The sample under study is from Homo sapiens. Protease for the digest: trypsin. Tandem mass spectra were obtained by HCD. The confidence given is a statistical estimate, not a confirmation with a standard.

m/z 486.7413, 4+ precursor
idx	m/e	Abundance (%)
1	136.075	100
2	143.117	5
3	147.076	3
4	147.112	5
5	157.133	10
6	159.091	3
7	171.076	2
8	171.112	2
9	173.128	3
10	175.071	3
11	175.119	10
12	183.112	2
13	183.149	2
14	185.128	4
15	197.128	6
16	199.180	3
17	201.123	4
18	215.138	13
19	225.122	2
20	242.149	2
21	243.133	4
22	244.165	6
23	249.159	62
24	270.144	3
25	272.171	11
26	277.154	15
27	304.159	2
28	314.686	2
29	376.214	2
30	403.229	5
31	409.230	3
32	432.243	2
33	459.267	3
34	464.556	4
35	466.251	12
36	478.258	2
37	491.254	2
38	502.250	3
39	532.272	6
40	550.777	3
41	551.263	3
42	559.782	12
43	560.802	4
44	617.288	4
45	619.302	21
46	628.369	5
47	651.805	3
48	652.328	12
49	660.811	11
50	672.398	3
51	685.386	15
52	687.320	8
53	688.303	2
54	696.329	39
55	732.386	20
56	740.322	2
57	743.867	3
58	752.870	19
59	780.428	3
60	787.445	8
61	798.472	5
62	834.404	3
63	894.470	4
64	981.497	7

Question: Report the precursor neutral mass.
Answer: It comes to 1942.936 Da, via (m/z − 1.00728) × 4.

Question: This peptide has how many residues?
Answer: Length: 16 residues.

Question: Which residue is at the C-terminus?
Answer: R (arginine).

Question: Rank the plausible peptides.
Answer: YLYLASN[+0.9840]HSNKWGHPR (confidence 0.99)

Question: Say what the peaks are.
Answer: 136.075 = immonium Y, 157.133 = int(LA-28), 159.091 = immonium W, 175.119 = y1, 185.128 = int(LA), 249.159 = a2, 272.171 = y2, 277.154 = b2, 409.230 = y3, 464.556 = y12(3+), 466.251 = y4, 491.254 = y8(2+), 502.250 = y13(3+), 550.777 = y9-18(2+), 551.263 = y9-17(2+), 559.782 = y9(2+), 651.805 = y11-18(2+), 652.328 = y5, 660.811 = y11(2+), 687.320 = y12-18(2+), 696.329 = y12(2+), 743.867 = y13-18(2+), 752.870 = y13(2+), 780.428 = y6, 834.404 = y14(2+), 894.470 = y7, 981.497 = y8

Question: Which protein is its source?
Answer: Amine oxidase [copper-containing] 3 (AOC3, Q16853), residues 586 to 601.

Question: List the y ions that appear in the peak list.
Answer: y1, y2, y3, y4, y5, y6, y7, y8, y9, y11, y12, y13 and y14.

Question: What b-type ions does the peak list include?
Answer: b2.

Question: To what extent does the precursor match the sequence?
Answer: The m/z calculates to 486.7432, so the error is -4.0 ppm.